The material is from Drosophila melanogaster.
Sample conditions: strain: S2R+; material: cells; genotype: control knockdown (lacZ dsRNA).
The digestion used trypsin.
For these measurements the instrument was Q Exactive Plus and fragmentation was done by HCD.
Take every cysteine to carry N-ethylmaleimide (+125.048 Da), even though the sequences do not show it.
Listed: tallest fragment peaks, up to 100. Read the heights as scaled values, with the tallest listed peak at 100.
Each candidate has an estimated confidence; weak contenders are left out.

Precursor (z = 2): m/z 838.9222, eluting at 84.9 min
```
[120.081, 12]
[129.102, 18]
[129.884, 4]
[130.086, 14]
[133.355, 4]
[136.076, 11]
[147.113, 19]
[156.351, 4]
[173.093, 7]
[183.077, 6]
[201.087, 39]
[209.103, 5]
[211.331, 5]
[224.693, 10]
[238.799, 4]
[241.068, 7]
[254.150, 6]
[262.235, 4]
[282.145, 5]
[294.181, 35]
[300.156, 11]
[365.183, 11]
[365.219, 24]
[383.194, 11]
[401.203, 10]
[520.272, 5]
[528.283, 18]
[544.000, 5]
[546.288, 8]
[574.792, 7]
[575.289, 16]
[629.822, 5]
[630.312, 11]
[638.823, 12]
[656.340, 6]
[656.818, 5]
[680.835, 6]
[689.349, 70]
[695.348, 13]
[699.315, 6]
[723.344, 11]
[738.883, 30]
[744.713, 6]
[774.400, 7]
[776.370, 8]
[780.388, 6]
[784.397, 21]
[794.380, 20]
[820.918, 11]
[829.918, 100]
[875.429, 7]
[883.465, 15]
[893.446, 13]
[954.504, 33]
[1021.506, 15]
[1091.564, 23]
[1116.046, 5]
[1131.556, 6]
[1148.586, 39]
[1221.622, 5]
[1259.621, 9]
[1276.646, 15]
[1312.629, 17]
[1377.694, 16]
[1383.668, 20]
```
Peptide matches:
* EAVTQGHAVQQYAFK (0.99)
Mods: none
Calculated mass: 1675.8318 Da
Mass error: -1.2 ppm
Bond coverage: 14 of 14
From protein: Dynactin subunit 1 (DCTN1-p150, P13496)
Location: 667-681
Organism: Drosophila melanogaster
Fragment assignments: y1 at 147.113, y2 at 294.181, y3 at 365.219, y4 at 528.283, y5 at 656.340, y6 at 784.397, y7 at 883.465, y8 at 954.504, y9 at 1091.564, y9^2+ at 546.288, y10 at 1148.586, y10^2+ at 574.792, y11 at 1276.646, y11^2+ at 638.823, y12 at 1377.694, y12^2+ at 689.349, y13^2+ at 738.883, y14^2+ at 774.400, b2 at 201.087, b3 at 300.156, b4 at 401.203, b7 at 723.344, b8 at 794.380, b9 at 893.446, b10 at 1021.506, b11^2+ at 575.289, b12 at 1312.629, b12^2+ at 656.818, b13 at 1383.668, y1-H2O at 129.102, y1-NH3 at 130.086, y11-NH3 at 1259.621, y11-NH3^2+ at 630.312, y12-NH3^2+ at 680.835, b2-H2O at 183.077, b3-H2O at 282.145, b4-H2O at 383.194, b8-H2O at 776.370, b11-H2O at 1131.556, a2 at 173.093, a7 at 695.348, prec-H2O^2+ at 829.918, int. HA at 209.103, imm F at 120.081, imm Y at 136.076